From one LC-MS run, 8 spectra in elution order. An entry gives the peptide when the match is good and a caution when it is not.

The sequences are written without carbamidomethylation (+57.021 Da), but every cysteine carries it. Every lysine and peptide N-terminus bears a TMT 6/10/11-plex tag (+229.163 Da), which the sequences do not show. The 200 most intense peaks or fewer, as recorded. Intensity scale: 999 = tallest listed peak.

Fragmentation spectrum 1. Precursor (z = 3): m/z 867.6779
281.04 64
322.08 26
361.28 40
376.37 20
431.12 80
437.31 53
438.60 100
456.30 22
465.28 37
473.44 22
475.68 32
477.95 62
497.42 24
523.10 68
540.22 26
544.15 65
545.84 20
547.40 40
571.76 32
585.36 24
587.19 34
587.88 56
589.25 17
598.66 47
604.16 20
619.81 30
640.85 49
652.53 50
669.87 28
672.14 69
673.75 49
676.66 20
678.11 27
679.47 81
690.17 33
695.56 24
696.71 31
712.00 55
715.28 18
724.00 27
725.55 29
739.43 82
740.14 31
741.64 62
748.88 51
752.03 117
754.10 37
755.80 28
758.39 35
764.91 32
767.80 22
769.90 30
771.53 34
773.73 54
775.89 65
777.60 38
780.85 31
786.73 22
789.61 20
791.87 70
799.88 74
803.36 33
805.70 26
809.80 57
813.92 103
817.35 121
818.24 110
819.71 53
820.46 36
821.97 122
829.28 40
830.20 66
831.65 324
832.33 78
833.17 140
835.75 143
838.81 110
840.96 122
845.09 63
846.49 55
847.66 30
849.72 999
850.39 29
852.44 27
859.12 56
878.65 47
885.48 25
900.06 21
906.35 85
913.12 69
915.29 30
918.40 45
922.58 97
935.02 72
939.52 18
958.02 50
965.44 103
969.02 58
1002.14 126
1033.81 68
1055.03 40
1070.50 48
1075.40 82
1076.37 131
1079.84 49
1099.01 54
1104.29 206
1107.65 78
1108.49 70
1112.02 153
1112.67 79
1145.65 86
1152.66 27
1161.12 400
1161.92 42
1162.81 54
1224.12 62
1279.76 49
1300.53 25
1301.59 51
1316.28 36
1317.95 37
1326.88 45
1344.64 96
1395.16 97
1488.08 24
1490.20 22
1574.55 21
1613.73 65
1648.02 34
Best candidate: unknown

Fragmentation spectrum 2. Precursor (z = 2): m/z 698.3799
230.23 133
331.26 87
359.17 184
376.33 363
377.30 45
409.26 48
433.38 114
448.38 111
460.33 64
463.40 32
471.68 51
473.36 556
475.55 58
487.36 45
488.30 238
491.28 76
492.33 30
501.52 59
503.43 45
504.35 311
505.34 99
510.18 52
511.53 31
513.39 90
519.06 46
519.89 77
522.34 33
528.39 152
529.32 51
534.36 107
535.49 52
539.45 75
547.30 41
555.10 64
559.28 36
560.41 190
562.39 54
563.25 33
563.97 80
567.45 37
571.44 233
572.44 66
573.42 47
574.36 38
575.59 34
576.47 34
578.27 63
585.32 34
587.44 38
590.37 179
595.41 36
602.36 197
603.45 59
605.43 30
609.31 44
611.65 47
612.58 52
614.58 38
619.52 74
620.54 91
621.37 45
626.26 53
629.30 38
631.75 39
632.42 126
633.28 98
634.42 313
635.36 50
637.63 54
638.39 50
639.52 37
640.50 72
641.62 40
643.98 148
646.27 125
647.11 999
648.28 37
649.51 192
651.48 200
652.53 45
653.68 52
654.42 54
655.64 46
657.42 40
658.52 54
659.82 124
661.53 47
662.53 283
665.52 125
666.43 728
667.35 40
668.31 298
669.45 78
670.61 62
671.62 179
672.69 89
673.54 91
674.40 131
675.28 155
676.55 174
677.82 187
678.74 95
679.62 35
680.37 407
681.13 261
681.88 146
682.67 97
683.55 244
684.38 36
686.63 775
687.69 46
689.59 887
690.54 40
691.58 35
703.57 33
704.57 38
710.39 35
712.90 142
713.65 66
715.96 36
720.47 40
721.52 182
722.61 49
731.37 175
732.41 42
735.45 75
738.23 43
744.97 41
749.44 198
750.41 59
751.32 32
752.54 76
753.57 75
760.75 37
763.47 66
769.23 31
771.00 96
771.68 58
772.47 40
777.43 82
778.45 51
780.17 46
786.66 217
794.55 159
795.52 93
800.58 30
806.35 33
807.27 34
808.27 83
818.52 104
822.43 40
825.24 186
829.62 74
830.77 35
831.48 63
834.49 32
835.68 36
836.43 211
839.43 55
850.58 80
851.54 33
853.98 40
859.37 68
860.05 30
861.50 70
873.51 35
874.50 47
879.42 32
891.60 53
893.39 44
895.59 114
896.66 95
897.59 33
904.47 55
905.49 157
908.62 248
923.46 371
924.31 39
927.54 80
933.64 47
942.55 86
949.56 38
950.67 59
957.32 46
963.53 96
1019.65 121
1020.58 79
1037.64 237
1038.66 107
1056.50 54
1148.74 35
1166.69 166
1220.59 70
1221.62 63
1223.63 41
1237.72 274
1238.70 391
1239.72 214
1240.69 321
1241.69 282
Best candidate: EENFSSPK 0.99
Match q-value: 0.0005
Protein's organism: Homo sapiens
Order not shown by the fragments: none
Assigned peaks: 331.26 is a1+; 359.17 is b1+; 376.33 is y1+; 377.30 is y1+ iso1; 460.33 is a2+; 473.36 is y2+; 488.30 is b2+; 560.41 is y3+; 585.32 is b3-NH3+; 602.36 is b3+; 603.45 is b3+ iso1; 689.59 is prec-H2O++; 731.37 is b4-H2O+; 749.44 is b4+; 750.41 is b4+ iso1; 777.43 is y5-NH3+; 778.45 is y5-NH3+ iso1; 794.55 is y5+; 795.52 is y5+ iso1; 818.52 is b5-H2O+; 836.43 is b5+; 905.49 is b6-H2O+; 908.62 is y6+; 923.46 is b6+; 924.31 is b6+ iso1; 1037.64 is y7+; 1038.66 is y7+ iso1

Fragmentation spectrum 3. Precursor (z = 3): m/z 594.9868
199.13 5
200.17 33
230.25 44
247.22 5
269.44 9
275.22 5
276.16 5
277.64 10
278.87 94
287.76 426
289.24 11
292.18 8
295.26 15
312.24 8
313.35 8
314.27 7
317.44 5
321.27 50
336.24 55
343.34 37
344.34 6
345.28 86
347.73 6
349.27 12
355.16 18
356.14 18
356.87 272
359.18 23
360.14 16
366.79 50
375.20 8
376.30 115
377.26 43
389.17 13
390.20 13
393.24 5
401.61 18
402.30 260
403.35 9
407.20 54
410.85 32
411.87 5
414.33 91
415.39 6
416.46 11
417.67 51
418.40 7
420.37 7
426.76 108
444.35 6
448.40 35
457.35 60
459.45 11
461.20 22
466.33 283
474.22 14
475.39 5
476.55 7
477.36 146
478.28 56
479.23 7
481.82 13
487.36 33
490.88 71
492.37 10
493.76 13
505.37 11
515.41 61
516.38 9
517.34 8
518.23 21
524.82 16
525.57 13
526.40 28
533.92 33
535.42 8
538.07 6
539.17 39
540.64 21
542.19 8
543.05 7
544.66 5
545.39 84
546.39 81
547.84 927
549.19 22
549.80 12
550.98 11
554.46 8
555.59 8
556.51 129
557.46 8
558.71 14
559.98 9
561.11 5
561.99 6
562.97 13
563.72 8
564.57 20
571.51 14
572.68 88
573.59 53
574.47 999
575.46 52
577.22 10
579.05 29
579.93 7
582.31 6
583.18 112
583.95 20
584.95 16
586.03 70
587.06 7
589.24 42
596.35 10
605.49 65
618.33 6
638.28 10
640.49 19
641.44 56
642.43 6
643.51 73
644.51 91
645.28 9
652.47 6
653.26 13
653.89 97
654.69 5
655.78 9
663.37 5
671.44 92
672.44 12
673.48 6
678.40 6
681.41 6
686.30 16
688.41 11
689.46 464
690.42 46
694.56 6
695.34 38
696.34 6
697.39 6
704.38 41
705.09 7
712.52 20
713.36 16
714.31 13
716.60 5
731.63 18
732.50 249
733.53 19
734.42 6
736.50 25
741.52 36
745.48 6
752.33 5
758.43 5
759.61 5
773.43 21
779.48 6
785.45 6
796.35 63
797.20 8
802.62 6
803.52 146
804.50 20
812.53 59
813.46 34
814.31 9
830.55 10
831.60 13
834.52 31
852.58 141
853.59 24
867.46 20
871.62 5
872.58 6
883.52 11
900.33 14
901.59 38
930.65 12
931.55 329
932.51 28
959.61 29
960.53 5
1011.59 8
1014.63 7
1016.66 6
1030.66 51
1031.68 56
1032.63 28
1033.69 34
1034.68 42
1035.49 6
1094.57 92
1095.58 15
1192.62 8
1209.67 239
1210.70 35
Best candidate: LATGCAQYDPTK 0.99
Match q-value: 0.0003
Protein's organism: Homo sapiens
Order not shown by the fragments: G4-C5
Assigned peaks: 287.76 is y3++; 343.34 is b1+; 345.28 is y4++; 376.30 is y1+; 402.30 is b6++; 414.33 is b2+; 415.39 is b2+ iso1; 426.76 is y5++; 466.33 is b7++; 477.36 is y2+; 478.28 is y2+ iso1; 487.36 is a3+; 490.88 is y6++; 515.41 is b3+; 516.38 is b3+ iso1; 526.40 is y7++; 547.84 is b8++; 556.51 is y3-H2O+; 557.46 is y3-H2O+ iso1; 574.47 is y3+; 575.46 is y3+ iso1; 605.49 is b9++; 653.89 is b10++; 671.44 is y4-H2O+; 672.44 is y4-H2O+ iso1; 689.46 is y4+; 690.42 is y4+ iso1; 732.50 is b5+; 733.53 is b5+ iso1; 803.52 is b6+; 804.50 is b6+ iso1; 834.52 is y5-H2O+; 852.58 is y5+; 853.59 is y5+ iso1; 931.55 is b7+; 932.51 is b7+ iso1; 1094.57 is b8+; 1095.58 is b8+ iso1; 1209.67 is b9+; 1210.70 is b9+ iso1

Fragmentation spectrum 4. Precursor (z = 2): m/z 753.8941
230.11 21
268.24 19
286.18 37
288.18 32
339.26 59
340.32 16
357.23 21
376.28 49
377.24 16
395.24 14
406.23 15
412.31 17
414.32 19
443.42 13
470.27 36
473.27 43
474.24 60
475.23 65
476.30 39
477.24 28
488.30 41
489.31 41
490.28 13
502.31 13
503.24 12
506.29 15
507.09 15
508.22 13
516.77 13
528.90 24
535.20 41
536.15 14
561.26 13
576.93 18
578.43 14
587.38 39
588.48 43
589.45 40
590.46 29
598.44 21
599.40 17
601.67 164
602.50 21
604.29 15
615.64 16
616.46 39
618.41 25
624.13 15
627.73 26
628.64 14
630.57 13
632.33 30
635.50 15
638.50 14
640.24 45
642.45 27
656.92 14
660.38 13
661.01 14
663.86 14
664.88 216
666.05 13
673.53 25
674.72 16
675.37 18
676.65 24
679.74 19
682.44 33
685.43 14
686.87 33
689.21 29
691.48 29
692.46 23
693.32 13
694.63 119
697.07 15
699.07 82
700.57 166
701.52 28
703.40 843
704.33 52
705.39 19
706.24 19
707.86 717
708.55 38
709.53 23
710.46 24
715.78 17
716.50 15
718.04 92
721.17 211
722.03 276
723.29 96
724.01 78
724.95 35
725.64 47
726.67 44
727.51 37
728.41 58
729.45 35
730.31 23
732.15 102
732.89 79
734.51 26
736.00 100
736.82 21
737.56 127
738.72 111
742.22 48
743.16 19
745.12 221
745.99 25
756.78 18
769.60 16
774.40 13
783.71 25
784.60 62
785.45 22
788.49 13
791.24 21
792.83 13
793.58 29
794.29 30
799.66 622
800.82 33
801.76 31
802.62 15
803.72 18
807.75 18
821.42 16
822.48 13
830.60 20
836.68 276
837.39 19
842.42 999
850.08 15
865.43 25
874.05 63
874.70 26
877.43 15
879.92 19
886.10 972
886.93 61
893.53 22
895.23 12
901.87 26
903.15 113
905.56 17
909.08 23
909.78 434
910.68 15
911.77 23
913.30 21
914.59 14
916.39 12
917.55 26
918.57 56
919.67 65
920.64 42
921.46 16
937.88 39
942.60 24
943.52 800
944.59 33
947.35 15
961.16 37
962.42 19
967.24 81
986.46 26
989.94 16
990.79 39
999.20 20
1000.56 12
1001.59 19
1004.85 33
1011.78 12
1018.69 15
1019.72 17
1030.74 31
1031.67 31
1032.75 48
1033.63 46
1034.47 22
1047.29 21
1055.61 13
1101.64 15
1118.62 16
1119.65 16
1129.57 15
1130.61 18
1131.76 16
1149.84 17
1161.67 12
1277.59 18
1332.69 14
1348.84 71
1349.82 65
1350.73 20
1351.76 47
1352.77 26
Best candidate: none found

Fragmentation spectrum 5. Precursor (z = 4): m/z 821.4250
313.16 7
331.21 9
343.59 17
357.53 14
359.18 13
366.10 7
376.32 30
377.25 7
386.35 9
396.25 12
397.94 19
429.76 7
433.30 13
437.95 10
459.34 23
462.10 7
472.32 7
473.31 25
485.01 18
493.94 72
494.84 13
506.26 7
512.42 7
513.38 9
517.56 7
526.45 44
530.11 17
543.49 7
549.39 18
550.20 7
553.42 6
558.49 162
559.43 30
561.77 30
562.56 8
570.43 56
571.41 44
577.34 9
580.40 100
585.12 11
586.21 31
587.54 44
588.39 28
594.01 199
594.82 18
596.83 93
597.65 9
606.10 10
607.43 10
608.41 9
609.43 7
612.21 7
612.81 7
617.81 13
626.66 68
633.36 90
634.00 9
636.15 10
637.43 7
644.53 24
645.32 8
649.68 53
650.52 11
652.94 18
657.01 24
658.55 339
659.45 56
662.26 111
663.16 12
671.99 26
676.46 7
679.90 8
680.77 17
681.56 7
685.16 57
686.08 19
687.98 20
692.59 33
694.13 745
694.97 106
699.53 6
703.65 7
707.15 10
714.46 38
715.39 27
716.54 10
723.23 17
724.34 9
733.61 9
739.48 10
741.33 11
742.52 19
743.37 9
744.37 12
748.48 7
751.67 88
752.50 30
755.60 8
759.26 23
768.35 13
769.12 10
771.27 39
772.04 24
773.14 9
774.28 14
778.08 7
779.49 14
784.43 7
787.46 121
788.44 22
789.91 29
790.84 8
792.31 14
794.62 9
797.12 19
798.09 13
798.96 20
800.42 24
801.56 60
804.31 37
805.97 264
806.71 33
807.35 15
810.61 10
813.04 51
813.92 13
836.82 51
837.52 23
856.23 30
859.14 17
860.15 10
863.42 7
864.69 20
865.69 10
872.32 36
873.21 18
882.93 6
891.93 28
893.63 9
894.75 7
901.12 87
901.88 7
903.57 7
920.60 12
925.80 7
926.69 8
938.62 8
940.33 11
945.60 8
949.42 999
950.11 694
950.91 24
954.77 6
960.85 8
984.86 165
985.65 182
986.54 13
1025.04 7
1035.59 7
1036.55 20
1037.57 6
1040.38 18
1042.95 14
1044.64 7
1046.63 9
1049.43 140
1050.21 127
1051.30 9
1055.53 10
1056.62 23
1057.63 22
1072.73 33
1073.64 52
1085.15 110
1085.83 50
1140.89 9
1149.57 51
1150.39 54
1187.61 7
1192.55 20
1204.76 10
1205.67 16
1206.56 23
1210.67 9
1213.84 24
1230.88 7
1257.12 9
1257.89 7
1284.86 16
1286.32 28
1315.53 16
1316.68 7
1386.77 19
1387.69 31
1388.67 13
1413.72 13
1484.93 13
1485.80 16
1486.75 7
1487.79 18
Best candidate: EM[Oxidation]AHGSQEAEAPGAVAGAAEVPREPPILPR 0.98
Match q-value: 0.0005
Protein's organism: Homo sapiens
Order not shown by the fragments: E1-H4, G5-E8, P12-A16, G17-E24, P25-R30
Assigned peaks: 558.49 is b8++; 594.01 is b9++; 633.36 is y19+++; 658.55 is b10++; 692.59 is y6+; 694.13 is b11++; 714.46 is b4+; 751.67 is y14++; 949.42 is y19++; 984.86 is y20++; 1049.43 is y21++; 1056.62 is y9-H2O+

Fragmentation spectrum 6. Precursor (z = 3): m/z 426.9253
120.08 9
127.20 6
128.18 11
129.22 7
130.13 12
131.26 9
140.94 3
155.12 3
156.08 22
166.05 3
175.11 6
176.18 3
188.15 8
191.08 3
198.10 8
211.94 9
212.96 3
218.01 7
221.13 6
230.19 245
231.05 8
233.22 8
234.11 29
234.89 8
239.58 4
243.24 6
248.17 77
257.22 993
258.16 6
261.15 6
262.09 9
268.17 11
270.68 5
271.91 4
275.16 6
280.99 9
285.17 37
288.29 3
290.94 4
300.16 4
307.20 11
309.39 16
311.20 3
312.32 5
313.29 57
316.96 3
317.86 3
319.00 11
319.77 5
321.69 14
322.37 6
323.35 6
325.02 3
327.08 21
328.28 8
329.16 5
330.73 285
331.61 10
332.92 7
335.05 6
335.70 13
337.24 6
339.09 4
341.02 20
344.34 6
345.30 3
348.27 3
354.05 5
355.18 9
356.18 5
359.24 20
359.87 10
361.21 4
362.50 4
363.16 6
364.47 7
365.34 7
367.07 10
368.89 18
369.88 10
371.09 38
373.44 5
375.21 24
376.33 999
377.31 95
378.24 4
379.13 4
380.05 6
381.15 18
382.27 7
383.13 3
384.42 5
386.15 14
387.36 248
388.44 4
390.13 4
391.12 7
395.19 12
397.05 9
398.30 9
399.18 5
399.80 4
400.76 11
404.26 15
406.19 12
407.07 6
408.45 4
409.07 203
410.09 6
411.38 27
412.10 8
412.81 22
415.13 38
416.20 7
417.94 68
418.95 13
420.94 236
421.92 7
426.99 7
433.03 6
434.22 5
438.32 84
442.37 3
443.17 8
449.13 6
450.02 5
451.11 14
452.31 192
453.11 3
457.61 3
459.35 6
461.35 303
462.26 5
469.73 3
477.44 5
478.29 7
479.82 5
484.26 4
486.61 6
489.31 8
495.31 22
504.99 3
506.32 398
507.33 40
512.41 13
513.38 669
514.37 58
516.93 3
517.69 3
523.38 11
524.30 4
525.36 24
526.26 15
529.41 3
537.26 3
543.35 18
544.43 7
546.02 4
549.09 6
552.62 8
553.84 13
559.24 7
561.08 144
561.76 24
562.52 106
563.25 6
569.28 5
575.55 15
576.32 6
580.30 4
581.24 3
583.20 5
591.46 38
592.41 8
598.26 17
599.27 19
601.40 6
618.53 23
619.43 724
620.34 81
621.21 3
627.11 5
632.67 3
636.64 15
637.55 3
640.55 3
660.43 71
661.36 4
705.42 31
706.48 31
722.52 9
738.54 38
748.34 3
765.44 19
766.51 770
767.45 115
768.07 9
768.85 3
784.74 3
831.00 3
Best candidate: unknown

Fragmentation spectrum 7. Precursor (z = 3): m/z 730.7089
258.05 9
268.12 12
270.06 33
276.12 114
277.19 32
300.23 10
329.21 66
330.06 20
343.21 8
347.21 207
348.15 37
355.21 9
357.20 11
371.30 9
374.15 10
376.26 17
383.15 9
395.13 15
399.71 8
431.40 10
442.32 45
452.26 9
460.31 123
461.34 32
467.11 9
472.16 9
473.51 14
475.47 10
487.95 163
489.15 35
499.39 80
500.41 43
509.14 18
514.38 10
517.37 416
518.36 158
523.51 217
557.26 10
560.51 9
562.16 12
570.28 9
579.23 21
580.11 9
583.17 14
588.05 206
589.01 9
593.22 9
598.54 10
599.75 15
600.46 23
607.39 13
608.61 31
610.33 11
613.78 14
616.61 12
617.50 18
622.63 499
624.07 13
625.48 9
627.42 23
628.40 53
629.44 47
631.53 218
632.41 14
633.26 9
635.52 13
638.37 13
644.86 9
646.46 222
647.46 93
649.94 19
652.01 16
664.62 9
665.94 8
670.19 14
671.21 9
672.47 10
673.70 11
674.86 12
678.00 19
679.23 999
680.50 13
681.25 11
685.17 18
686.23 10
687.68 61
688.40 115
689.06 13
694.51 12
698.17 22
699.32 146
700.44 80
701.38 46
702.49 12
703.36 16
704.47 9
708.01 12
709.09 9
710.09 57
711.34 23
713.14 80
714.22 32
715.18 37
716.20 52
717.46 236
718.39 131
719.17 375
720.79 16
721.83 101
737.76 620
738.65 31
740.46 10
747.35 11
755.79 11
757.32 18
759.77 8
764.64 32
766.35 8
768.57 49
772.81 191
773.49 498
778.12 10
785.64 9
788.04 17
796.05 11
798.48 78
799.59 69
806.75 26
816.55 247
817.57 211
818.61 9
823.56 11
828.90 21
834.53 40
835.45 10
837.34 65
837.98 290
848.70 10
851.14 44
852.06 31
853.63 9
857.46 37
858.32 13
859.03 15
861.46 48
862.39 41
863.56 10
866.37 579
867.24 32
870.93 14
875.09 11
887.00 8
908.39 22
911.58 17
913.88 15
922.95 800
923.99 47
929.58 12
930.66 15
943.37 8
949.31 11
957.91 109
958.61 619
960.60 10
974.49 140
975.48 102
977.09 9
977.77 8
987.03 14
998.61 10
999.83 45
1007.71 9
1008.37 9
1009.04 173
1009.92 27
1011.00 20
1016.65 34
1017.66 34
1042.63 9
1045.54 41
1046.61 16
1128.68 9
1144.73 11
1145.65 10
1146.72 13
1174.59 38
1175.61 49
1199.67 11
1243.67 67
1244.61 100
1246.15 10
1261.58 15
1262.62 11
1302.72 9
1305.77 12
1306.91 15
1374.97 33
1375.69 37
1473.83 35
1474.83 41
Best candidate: not identified

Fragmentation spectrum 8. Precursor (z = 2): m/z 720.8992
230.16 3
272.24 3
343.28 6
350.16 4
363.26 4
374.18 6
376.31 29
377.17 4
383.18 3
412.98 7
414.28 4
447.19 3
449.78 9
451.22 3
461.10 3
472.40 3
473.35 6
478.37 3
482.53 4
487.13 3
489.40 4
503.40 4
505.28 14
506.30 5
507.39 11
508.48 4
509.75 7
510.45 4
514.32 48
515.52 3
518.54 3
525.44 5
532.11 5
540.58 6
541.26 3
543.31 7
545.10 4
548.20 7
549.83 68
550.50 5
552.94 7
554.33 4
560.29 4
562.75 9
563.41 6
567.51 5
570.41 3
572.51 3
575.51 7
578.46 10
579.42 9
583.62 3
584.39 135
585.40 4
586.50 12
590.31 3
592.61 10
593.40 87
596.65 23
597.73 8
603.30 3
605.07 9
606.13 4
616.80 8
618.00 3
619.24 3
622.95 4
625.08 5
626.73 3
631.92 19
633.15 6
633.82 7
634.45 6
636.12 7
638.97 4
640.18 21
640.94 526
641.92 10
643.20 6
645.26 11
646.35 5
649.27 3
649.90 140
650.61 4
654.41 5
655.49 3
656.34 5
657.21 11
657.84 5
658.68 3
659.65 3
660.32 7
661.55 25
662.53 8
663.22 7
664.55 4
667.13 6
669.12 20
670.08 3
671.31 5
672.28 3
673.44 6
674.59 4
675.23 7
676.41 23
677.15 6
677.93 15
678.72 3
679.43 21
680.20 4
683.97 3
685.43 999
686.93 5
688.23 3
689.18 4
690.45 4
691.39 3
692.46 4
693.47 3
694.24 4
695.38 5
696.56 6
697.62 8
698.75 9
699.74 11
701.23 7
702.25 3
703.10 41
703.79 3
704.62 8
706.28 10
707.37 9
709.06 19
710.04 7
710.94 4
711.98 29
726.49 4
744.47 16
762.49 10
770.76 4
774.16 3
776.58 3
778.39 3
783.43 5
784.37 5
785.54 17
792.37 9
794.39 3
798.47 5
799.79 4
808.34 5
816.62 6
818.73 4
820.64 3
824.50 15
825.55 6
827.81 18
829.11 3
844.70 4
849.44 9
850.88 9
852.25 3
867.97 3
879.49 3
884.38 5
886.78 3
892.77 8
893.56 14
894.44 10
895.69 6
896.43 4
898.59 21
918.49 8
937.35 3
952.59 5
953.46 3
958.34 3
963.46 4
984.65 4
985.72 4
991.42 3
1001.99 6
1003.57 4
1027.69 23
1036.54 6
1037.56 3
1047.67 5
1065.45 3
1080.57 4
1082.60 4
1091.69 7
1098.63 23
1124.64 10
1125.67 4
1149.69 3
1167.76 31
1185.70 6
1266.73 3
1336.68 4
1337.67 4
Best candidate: no reliable match

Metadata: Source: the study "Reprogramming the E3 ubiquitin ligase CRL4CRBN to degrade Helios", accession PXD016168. Organism of origin: Homo sapiens. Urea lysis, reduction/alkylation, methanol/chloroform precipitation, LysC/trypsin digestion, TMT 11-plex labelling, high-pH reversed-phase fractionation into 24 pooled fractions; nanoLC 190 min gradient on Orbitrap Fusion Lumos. Enzyme: trypsin. Which instrument and fragmentation? Orbitrap Fusion Lumos and CID. Expect fragment mass errors of up to 0.5 m/z.